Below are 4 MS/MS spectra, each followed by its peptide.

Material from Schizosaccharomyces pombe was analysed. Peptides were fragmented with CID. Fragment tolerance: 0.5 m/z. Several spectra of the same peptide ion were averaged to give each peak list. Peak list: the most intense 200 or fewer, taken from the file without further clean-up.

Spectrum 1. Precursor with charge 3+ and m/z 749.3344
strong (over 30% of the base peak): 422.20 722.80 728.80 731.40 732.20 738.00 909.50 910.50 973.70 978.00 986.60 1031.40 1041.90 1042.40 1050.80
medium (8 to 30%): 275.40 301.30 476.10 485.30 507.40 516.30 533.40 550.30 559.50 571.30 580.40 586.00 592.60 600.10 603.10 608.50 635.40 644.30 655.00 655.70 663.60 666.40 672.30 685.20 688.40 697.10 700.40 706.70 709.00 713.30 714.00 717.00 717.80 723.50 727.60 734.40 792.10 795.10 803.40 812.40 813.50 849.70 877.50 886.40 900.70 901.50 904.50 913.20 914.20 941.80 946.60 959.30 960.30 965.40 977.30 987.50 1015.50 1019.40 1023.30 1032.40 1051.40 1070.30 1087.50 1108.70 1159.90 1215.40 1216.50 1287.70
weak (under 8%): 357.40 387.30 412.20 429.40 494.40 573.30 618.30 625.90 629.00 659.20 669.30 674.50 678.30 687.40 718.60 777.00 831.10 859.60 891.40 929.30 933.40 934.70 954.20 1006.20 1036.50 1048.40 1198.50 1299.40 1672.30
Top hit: SNVKPEM[+15.9949]TQQQM[+15.9949]M[+15.9949]DQFQK (firm, 99%)
Peak labels:
- y3, 422.20
- y4, 550.30
- y6, 812.40
- y7, 959.30
- y8, 1087.50
- y9, 1215.40
- y9^2, 608.50
- y10^2, 672.30
- y11^2, 722.80
- y14^2, 909.50
- y15^2, 973.70
- y16^2, 1023.30
- b4, 429.40
- b9, 1031.40
- b9^2, 516.30
- b10^2, 580.40
- b11, 1287.70
- b11^2, 644.30
- b15^2, 913.20
- b16^2, 986.60
- b17^2, 1050.80
- y8-NH3, 1070.30
- y9-NH3, 1198.50
- b4-NH3, 412.20
- b8-NH3, 886.40
- b9-H2O^2, 507.40
- b10-H2O^2, 571.30
- b11-H2O^2, 635.40
- b12-H2O^2, 709.00
- b17-H2O^2 or b17-NH3^2, 1041.90
- y7 M+1, 960.30
- b9 M+1, 1032.40
- y9 M+1, 1216.50

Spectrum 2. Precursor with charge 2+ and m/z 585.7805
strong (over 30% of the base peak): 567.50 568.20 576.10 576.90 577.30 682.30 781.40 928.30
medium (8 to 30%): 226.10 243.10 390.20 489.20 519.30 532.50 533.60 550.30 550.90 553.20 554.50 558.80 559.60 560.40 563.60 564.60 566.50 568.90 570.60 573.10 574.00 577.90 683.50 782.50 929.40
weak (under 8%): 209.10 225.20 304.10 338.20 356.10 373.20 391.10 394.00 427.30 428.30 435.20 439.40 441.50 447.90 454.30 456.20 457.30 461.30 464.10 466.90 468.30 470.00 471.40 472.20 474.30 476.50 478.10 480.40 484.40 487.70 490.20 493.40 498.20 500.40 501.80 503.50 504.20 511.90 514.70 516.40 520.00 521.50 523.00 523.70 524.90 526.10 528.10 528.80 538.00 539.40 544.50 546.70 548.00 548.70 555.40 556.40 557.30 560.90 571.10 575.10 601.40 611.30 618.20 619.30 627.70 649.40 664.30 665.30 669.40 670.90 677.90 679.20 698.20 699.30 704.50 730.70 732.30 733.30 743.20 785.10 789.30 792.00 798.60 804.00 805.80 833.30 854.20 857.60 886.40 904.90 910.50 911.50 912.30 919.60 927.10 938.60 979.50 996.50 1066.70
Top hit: NQFVENTYR (firm, 99%)
Peak labels:
- y2, 338.20
- y4, 553.20
- y5, 682.30
- y6, 781.40
- y7, 928.30
- b2, 243.10
- b3, 390.20
- b4, 489.20
- b5, 618.20
- b6, 732.30
- b7, 833.30
- y5-H2O, 664.30
- y5-NH3, 665.30
- b2-NH3, 226.10
- b3-NH3, 373.20
- b8-NH3, 979.50
- precursor-H2O^2, 576.90
- b3 M+1, 391.10
- b4 M+1, 490.20
- b5 M+1, 619.30
- b6 M+1, 733.30
- y6 M+1, 782.50
- y7 M+1, 929.40

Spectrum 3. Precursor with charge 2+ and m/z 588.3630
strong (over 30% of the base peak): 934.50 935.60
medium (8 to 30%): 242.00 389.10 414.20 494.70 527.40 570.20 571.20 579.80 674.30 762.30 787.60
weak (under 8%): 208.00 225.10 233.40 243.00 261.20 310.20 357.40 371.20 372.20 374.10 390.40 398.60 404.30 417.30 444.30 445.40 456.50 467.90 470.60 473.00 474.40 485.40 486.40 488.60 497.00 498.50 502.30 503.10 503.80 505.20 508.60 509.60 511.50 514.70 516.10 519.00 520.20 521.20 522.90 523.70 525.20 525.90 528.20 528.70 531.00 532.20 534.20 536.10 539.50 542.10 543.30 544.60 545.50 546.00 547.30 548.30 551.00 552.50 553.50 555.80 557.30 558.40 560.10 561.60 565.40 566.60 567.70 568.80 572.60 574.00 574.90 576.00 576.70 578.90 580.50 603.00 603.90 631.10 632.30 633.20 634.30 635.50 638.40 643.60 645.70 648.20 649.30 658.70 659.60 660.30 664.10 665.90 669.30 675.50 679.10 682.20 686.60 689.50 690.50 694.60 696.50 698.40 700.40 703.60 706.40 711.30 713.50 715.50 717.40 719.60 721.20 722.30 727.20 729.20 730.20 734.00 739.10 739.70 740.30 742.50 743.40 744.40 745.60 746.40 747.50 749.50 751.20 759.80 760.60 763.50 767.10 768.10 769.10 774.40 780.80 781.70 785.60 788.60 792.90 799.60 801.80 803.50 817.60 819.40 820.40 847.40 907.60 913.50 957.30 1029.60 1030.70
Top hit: LQFLFLGPLK (firm, 99%)
Peak labels:
- y4, 414.20
- y5, 527.40
- y6, 674.30
- y7, 787.60
- y8, 934.50
- b2, 242.00
- b3, 389.10
- b4, 502.30
- b5, 649.30
- b6, 762.30
- b7, 819.40
- b9, 1029.60
- b2-NH3, 225.10
- b3-NH3, 372.20
- b5-NH3, 632.30
- b4 M+1, 503.10
- b5-NH3 M+1, 633.20
- y7 M+1, 788.60
- b7 M+1, 820.40
- y8 M+1, 935.60
- b9 M+1, 1030.70

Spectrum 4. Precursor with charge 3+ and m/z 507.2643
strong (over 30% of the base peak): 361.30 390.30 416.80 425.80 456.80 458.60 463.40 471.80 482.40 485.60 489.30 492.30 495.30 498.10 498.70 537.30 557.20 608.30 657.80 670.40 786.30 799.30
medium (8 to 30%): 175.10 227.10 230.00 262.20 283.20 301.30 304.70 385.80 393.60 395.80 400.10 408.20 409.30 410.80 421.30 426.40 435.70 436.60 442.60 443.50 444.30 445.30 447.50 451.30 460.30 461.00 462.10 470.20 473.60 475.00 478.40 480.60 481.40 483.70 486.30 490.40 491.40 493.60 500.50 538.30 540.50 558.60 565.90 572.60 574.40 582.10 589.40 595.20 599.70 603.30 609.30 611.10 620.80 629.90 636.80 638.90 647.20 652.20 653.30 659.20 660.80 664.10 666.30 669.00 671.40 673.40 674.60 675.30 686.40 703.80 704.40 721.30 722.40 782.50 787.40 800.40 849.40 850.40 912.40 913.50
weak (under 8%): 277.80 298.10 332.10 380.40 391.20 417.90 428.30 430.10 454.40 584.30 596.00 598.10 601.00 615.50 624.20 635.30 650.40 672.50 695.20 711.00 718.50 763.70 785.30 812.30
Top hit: ISDQILEIAM[+15.9949]QSR (firm, 99%)
Peak labels:
- y1, 175.10
- y2, 262.20
- y3, 390.30
- y4, 537.30
- y5, 608.30
- y6, 721.30
- y6^2, 361.30
- y7, 850.40
- y7^2, 425.80
- y8^2, 482.40
- b4, 444.30
- b5, 557.20
- b6, 670.40
- b7, 799.30
- b8, 912.40
- b8^2, 456.80
- b9^2, 492.30
- b10^2, 565.90
- b11^2, 629.90
- b12^2, 673.40
- b3-H2O, 298.10
- y4 M+1, 538.30
- y5 M+1, 609.30
- b6 M+1, 671.40
- y6 M+1, 722.40
- b7 M+1, 800.40
- b8 M+1, 913.50